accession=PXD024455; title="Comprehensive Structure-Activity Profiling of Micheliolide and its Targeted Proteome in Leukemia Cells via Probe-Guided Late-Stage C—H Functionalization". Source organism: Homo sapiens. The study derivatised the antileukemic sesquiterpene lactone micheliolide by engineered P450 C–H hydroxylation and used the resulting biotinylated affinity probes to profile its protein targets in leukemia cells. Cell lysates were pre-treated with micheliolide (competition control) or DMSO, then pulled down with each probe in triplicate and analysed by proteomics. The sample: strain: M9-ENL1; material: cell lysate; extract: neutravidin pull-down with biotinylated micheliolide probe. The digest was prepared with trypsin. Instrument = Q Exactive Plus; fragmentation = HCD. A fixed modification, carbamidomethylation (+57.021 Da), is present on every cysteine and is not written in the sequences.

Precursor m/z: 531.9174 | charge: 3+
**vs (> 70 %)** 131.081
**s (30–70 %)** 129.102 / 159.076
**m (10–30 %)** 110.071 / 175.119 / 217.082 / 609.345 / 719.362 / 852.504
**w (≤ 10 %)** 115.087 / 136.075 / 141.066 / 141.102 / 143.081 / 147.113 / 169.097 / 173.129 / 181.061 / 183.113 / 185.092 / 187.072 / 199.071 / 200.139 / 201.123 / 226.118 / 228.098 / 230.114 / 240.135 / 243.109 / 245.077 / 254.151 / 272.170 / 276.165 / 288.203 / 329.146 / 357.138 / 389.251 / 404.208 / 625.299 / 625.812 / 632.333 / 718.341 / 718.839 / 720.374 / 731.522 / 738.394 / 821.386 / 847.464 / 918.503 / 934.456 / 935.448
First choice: SAADDSEAKSNELTR (confidence 0.99)
Modifications: none
Elemental formula: C62H104N20O29
Error: +1.6 ppm
Bond coverage: 10 of 14
From protein: Nucleoprotein TPR (TPR, P12270)
Ions assigned: 115.087: int(AA-CO), 131.081: a2, 141.066: b2-H2O, 143.081: int(AA), 159.076: b2, 175.119: y1, 187.072: int(AD), 199.071: int(SE-H2O), 200.139: int(AK), 217.082: int(SE), 230.114: b3, 276.165: y2, 389.251: y3, 625.299: y11 2+, 632.333: y5, 718.341: y13 2+, 718.839: y13 2+ iso1, 719.362: y6, 847.464: y7, 918.503: y8